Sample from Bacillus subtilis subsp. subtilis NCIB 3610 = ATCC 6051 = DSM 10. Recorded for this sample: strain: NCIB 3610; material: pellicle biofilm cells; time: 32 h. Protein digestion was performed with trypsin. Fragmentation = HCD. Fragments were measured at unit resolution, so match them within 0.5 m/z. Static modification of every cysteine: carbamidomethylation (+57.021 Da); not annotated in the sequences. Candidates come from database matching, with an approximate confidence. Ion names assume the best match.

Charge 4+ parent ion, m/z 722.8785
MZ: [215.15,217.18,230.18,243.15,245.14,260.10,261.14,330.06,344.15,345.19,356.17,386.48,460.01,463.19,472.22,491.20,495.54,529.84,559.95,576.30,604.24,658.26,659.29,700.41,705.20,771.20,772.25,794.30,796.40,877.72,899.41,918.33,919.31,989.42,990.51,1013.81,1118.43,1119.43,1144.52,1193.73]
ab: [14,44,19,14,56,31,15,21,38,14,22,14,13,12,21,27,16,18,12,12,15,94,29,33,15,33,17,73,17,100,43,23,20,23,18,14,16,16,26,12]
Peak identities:
| m/z | ion |
|---|---|
| 472.22 | y3 |
| 658.26 | y5 |
| 771.20 | y6 |
| 918.33 | y7 |
| 989.42 | y8 |
| 1118.43 | y9 |
| 559.95 | y9 2+ |
| 794.30 | y13 2+ |
| 529.84 | y13 3+ |
| 899.41 | y15 2+ |
| 1013.81 | y17 2+ |
| 260.10 | b2 |
| 700.41 | b12 2+ |
| 1144.52 | b20 2+ |
| 243.15 | b2-NH3 |
| 659.29 | y5 isotope |
| 772.25 | y6 isotope |
| 990.51 | y8 isotope |
Putative peptide: MKPFVFITKPIPEEIEAFIGEHCR
Reliability: 99%
Other possibilities: none found
Modifications: only the fixed ones; Chemical formula: C134H206N32O35S2; Theoretical neutral mass: 2887.4765 Da; Precursor error: +2.9 ppm; Intensity explained: 50%; Cleavages seen: 12 of 23; Neutral mass: 2887.485 Da; Stretches of unproven order: M1-K2, P3-I7, T8-K9, P10-I11, E13-I15, H22-R24